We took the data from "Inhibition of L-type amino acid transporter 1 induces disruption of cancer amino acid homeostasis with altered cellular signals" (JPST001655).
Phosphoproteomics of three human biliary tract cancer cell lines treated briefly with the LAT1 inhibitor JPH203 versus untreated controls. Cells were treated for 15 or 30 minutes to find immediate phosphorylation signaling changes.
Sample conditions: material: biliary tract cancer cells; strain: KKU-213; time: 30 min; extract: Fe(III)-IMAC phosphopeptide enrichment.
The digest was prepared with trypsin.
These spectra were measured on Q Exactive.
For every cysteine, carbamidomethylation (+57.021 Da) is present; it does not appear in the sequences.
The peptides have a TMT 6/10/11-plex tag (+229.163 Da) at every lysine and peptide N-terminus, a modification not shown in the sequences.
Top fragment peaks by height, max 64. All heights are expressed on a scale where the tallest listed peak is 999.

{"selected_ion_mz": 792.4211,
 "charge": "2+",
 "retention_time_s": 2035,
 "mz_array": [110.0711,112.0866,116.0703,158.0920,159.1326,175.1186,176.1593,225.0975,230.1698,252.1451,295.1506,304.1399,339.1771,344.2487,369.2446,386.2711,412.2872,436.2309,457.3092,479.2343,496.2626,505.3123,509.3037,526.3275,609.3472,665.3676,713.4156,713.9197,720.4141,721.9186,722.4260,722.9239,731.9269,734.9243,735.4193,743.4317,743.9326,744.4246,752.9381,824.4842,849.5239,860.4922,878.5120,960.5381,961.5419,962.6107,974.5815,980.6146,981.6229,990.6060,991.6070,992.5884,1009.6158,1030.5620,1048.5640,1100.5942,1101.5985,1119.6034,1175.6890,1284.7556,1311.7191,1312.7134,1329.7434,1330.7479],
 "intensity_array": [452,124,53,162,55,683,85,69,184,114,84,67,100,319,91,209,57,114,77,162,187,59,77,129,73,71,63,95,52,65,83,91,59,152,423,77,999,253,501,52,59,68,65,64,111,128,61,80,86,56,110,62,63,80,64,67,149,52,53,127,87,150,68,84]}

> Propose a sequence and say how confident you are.
1. RAS(+79.97)HTLLPSHR (98%)

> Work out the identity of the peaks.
{"175.1186": "y1", "496.2626": "y4", "609.3472": "y5", "722.4260": "y6", "960.5381": "y8", "386.2711": "b1", "457.3092": "b2", "158.0920": "y1-NH3", "295.1506": "y2-NH3", "479.2343": "y4-NH3", "1100.5942": "y10-H3PO4", "526.3275": "b3-H3PO4", "990.6060": "b7-H3PO4", "743.4317": "precursor-H3PO4^2+", "110.0711": "immonium H", "112.0866": "immonium R-NH3", "230.1698": "cleaved tag"}

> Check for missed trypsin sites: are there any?
1 missed, following R1.

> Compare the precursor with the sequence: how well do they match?
Error -1.2 ppm vs. calculated m/z 792.4221.

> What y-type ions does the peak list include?
y1, y4, y5, y6 and y8.

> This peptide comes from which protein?
Apoptotic chromatin condensation inducer in the nucleus (ACIN1, Q9UKV3), residues 559 to 569.